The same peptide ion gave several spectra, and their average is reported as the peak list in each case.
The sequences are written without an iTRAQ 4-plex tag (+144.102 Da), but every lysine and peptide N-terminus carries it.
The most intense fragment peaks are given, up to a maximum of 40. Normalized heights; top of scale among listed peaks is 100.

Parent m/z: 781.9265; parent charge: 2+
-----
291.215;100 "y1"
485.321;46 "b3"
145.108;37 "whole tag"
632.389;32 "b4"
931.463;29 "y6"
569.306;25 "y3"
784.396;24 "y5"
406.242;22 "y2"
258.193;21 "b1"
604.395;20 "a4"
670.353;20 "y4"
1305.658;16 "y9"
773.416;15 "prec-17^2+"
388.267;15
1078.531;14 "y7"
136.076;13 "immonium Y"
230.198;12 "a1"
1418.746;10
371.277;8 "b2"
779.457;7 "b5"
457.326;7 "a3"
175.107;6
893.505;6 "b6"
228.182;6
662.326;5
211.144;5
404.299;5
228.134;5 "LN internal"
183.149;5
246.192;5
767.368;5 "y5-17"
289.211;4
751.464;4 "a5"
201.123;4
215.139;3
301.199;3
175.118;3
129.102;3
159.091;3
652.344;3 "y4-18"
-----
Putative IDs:
* ILNFFNTYDK (almost certain)
Mods: only the fixed ones
Formula: C69[13C]6H111N15[15N]2O19
Bond coverage: 9 of 9

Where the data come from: The sample comes from Plasmodium falciparum. Frag. method: HCD.